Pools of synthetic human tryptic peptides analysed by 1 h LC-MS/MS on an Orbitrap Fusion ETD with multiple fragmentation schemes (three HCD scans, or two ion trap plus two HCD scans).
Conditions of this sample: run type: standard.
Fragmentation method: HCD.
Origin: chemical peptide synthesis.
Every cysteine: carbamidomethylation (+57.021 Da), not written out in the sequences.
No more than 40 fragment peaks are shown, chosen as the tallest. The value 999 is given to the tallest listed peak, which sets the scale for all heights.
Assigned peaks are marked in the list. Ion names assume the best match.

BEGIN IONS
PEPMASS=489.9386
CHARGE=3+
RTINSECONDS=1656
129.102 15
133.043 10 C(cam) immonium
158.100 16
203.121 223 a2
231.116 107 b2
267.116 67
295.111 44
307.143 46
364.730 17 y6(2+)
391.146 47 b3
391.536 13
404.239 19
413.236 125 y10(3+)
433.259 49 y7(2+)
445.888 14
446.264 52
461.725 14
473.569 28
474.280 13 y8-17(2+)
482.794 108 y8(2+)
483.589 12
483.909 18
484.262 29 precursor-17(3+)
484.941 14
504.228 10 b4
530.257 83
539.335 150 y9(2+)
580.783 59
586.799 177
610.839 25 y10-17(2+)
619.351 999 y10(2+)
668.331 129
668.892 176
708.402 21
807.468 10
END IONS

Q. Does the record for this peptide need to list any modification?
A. Negative.

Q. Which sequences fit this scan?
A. {"MVCIVHLQRGVR": 0.99}